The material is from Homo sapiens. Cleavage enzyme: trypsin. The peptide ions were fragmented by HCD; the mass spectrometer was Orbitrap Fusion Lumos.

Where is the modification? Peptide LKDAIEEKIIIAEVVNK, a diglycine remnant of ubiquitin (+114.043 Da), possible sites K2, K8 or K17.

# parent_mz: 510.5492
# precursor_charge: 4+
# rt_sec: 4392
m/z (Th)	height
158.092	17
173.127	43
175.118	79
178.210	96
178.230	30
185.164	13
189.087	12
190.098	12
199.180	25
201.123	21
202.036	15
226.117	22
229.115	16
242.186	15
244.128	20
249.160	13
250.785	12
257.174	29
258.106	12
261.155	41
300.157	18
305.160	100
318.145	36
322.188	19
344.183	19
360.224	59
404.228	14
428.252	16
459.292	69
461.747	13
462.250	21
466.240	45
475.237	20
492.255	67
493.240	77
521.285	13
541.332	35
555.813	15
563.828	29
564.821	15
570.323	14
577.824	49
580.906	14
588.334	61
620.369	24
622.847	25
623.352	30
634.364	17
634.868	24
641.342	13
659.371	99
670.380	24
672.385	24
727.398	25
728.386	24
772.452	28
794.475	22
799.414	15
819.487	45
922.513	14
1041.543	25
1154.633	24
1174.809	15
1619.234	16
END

On the basis of b(4) at 428.252, b(5) at 541.332 and b(6) at 670.380, the site that fits is K8, not K2. The modification must be on K8, not on K17, to fit y(4) at 459.292, y(5) at 588.334 and y(6) at 659.371. LKDAIEEK[GG]IIIAEVVNK, modified at K8.

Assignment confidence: near certain
Peak labels:
m/z 261.155: y(2)
m/z 360.224: y(3)
m/z 459.292: y(4)
m/z 588.334: y(5)
m/z 659.371: y(6)
m/z 772.452: y(7)
m/z 242.186: b(2)
m/z 428.252: b(4)
m/z 541.332: b(5)
m/z 670.380: b(6)
m/z 799.414: b(7)
m/z 521.285: b(8)^2+
m/z 1154.633: b(9)
m/z 577.824: b(9)^2+
m/z 634.364: b(10)^2+
m/z 244.128: y(2)-NH3
m/z 570.323: y(5)-H2O
m/z 300.157: DAI internal
m/z 634.868: b(10)^2+ iso1